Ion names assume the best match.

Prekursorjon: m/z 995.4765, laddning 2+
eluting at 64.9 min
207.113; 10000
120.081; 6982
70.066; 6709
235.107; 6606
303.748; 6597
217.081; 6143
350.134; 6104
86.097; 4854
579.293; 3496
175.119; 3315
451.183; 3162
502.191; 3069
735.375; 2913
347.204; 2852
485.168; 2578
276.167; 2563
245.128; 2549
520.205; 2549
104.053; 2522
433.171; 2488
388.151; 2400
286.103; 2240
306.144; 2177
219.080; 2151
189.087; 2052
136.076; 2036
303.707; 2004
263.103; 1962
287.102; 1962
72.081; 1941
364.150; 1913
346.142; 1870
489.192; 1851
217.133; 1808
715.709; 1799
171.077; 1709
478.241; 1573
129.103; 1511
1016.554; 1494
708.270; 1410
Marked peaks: [(175.119, "y1"), (276.167, "y2"), (347.204, "y3"), (478.241, "y4"), (579.293, "y5"), (735.375, "y7"), (1016.554, "y10"), (235.107, "b2"), (350.134, "b3"), (451.183, "b4"), (433.171, "b4-H2O"), (520.205, "b5-H2O"), (708.270, "b7-H2O"), (207.113, "a2"), (171.077, "TS-H2O internal"), (189.087, "TS internal"), (217.081, "DT internal"), (219.080, "SM internal"), (263.103, "FD internal"), (306.144, "GFT internal"), (346.142, "FDT-H2O internal"), (364.150, "FDT internal"), (70.066, "immonium P"), (72.081, "immonium V"), (86.097, "immonium L/I"), (104.053, "immonium M"), (120.081, "immonium F")]
Peptide call: SFDTSMGFTPLAGVTMATR [0.99]
Modified residues: none | Calculated monoisotopic mass: 1988.9336 Da | Intensity explained: 74% | Backbone bonds with an ion: 10 of 18 | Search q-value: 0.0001 | From protein: Acetate kinase (ackA, A0A3F3GYV1) | Location: 237-255 | Observed mass: 1988.938 Da | Order taken from the database: S1-F2, S5-T9, P10-A12, G13-V14

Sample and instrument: Organism(s): Fructobacillus tropaeoli. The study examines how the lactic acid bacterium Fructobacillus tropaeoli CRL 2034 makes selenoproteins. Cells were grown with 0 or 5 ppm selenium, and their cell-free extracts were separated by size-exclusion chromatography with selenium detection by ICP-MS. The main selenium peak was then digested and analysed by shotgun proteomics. Sample conditions: strain: CRL 2034; material: cell-free extract; medium: MRSf; time: 24 h growth; extract: size-exclusion chromatography selenium peak fraction, trypsin digest. Cleaved with trypsin. Instrument: Q Exactive HF; fragmentation: HCD.